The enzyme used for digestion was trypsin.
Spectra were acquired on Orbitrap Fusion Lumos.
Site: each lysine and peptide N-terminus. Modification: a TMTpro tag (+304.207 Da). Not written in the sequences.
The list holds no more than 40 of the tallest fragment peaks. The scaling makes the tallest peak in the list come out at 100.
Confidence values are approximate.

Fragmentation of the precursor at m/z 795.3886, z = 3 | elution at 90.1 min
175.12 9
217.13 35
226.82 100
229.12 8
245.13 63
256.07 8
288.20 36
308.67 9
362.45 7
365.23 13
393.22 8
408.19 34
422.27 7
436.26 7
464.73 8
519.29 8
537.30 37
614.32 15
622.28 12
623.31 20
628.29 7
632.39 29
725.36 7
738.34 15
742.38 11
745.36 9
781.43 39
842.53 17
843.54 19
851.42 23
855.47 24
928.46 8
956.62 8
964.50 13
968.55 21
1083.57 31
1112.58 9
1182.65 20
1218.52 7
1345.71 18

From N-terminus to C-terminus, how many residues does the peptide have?
It has 17 residues.

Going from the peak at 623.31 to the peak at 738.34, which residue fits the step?
For a gap of 115.03, the match is aspartate (D), with residue mass 115.03.

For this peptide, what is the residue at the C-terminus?
Arginine, written R.

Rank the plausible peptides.
#1 MTPFM(ox)TEDFLLDTEFAR, 99%

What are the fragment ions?
175.12 -> y1 | 393.22 -> y3 | 436.26 -> b1 | 519.29 -> b2-H2O | 537.30 -> b2 | 623.31 -> y5 | 738.34 -> y6 | 781.43 -> b4 | 851.42 -> y7 | 928.46 -> b5 | 964.50 -> y8

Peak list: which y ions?
y1, y3, y5, y6, y7 and y8.

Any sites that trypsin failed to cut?
None.